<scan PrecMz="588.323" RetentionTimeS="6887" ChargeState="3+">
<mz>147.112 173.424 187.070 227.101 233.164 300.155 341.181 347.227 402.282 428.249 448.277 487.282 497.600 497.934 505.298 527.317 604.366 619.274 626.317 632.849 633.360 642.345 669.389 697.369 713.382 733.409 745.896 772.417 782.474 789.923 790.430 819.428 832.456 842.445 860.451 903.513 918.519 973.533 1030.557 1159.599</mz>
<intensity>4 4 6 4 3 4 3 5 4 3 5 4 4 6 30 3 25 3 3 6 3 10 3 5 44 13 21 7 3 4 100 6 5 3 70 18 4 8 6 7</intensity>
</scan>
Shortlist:
1. KLADVDAFLGEVGTTVK (confidence 99%)
Calculated monoisotopic mass: 1761.9513 Da | Precursor neutral mass: 1761.947 Da | Order taken from the database: K1-D4, T15-V16
Fragment matches: 790.430 is y8; 860.451 is b8; 713.382 is b7; 505.298 is y5; 604.366 is y6; 903.513 is y9; 733.409 is y7; 642.345 is b6; 973.533 is b9; 1159.599 is b11; 772.417 is y8-H2O; 187.070 is int AD; 1030.557 is b10; 347.227 is y3; 832.456 is a8; 448.277 is y4; 300.155 is int LAD; 487.282 is y5-H2O; 147.112 is y1; 842.445 is b8-H2O; 527.317 is b5; 428.249 is b4

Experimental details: Anaerobic cultures treated 4 h with 50 µM urolithin M6 or DMSO; cells pelleted, PBS-washed, sonicated in Tris/NaCl lysis buffer with protease inhibitors; soluble proteins analysed by untargeted LC-MS/MS on an Orbitrap Fusion. Recorded for this sample: material: cell lysate; treatment: vehicle (DMSO); time: 4 h. Peptides were generated by digestion with trypsin. The instrument used was Orbitrap Fusion.